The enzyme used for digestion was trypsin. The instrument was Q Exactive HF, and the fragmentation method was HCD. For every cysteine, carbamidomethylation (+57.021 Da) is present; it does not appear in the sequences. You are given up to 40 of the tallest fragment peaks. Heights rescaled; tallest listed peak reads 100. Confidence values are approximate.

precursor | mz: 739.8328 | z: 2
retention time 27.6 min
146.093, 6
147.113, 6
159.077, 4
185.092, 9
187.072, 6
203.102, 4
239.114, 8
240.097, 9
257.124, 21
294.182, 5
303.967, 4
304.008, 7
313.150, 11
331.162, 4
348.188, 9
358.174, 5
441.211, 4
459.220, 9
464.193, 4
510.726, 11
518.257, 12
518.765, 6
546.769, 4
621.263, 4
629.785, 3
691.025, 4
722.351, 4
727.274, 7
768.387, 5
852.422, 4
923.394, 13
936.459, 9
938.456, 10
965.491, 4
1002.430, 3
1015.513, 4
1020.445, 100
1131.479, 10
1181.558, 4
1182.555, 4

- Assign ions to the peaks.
  y1 = 147.113, y2 = 294.182, y7 = 923.394, y8 = 1020.445, y8^2 = 510.726, b2 = 203.102, b3 = 331.162, b4 = 459.220, y8-H2O = 1002.430, y9-NH3 = 1131.479, y10-H2O^2 = 629.785, b2-H2O = 185.092, b3-H2O = 313.150, b4-H2O = 441.211, internal QQ = 257.124, internal TQQ = 358.174, internal PPEQCD = 727.274

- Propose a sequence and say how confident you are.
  {"TTQQPPEQCDFK": "secure"}

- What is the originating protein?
  Cathelicidin-1 (CATHL1, P22226), residues 88 to 99.